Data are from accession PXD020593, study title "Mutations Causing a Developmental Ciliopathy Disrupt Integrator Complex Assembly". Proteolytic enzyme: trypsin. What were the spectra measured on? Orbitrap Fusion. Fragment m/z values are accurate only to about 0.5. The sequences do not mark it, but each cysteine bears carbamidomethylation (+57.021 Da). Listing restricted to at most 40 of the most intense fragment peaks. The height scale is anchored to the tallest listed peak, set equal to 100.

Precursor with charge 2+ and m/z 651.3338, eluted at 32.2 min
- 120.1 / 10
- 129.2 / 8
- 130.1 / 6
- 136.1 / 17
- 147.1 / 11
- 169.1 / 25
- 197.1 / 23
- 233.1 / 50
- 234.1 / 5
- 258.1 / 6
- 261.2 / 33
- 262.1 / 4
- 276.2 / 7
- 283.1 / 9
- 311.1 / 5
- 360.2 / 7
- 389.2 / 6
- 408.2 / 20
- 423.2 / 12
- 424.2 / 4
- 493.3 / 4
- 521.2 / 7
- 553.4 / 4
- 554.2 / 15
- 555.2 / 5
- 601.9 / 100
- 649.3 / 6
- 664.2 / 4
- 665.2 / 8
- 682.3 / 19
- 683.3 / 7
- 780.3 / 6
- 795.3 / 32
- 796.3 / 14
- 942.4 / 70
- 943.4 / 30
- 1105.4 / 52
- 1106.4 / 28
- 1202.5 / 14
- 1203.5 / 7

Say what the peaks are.
120.1 (imm. F) | 129.2 (y1-H2O+) | 136.1 (imm. Y) | 147.1 (y1+) | 169.1 (a2+) | 197.1 (b2+) | 258.1 (y2-H2O+) | 276.2 (y2+) | 360.2 (b3+) | 389.2 (y6-H2O++) | 423.2 (y3+) | 424.2 (y3+ isotope) | 553.4 (y8++) | 554.2 (y4+) | 555.2 (y4+ isotope) | 601.9 (y9++) | 664.2 (y5-H2O+) | 665.2 (y5-NH3+) | 682.3 (y5+) | 683.3 (y5+ isotope) | 795.3 (y6+) | 796.3 (y6+ isotope) | 942.4 (y7+) | 943.4 (y7+ isotope) | 1105.4 (y8+) | 1106.4 (y8+ isotope) | 1202.5 (y9+) | 1203.5 (y9+ isotope)

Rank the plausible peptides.
VPYFLQMFEK, 0.99